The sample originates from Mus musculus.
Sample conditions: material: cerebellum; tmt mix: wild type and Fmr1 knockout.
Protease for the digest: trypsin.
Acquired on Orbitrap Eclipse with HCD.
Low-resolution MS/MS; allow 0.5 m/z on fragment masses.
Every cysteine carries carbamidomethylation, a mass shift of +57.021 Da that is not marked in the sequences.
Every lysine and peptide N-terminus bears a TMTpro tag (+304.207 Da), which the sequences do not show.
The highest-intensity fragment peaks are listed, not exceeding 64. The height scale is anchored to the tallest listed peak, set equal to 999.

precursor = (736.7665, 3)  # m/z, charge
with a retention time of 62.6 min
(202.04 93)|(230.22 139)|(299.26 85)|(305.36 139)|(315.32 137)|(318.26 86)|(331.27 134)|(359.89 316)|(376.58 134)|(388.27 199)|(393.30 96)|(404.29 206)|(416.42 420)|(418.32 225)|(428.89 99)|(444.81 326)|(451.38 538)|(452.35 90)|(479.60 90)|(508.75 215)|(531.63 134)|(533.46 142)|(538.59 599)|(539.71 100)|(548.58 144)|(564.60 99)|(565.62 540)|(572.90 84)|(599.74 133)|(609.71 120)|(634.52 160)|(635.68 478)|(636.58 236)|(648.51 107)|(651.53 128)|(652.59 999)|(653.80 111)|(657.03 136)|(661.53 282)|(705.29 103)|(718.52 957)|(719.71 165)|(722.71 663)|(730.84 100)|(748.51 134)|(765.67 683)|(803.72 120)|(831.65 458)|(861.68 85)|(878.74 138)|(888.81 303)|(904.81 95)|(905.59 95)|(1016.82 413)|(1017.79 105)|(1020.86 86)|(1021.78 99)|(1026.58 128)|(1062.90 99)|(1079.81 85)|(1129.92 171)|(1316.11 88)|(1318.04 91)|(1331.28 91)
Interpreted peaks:
- y1, 451.38
- y2, 538.59
- y3, 652.59
- y4, 765.67
- y5, 878.74
- y7, 1079.81
- b1, 404.29
- b2, 533.46
- b3, 661.53
- b4, 718.52
- b4(2+), 359.89
- b5, 831.65
- b5(2+), 416.42
- b6, 888.81
- b7, 1016.82
- b8, 1129.92
- b8(2+), 565.62
- b11(2+), 722.71
- y3-18, 634.52
- y5-17, 861.68
- b10-18(2+), 657.03
- a1, 376.58
- y1+i, 452.35
- y2+i, 539.71
- b4+i, 719.71
- b7+i, 1017.79
Proposed peptides: {"VEQGLGQLSNLLNSK": 0.99}
Modifications: only the fixed ones
Monoisotopic mass: 2207.2771 Da
Mass error: +0.3 ppm
Share of listed intensity explained: 63%
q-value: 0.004
Protein's organism: Mus musculus
Specificity: one end was not made by the enzyme
Stretches of unproven order: S9-N10